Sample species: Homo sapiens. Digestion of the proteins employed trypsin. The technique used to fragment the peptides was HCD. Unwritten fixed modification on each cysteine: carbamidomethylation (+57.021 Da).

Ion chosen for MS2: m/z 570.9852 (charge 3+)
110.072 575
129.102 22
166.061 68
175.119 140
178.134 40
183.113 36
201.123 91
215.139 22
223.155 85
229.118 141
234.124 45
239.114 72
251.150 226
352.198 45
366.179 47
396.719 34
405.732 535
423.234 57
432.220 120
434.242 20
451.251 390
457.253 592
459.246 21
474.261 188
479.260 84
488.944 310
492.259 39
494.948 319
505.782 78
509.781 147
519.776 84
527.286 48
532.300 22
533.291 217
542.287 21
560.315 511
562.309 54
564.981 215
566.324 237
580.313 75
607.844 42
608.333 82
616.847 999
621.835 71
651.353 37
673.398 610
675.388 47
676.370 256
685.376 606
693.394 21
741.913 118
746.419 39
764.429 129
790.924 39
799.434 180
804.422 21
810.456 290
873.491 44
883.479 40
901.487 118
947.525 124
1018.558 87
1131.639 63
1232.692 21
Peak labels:
ion	m/z
y1	175.119
y3	432.220
y4	560.315
y5	673.398
y6	810.456
y6^2	405.732
y7	947.525
y7^2	474.261
y8	1018.558
y8^2	509.781
y9	1131.639
y9^2	566.324
y10	1232.692
y10^2	616.847
y11^2	685.376
y11^3	457.253
y12^2	741.913
y12^3	494.948
y13^2	799.434
y13^3	533.291
b2	229.118
b4	479.260
b5	580.313
b6	693.394
b7	764.429
b8	901.487
b8^2	451.251
b9^2	519.776
y10-H2O^2	607.844
y10-NH3^2	608.333
y11-H2O^2	676.370
y13-NH3^2	790.924
b6-H2O	675.388
b7-H2O	746.419
b8-H2O	883.479
a2	201.123
a8	873.491
precursor-H2O^3	564.981
TL internal	215.139
IH-CO internal	223.155
HT internal	239.114
IH internal	251.150
IHT internal	352.198
DIH internal	366.179
HTLA internal	423.234
LAHH internal	459.246
H immonium	110.072
Sequence: LDIHTLAHHLKQER
Estimated confidence: high, 99%
Calculated monoisotopic mass: 1709.9325 Da
Backbone bonds with an ion: 12 of 13
Source protein: GTPase-activating protein and VPS9 domain-containing protein 1 (GAPVD1, Q14C86)
Observed mass: 1709.934 Da
Order not fixed by the main ion series: Q12-E13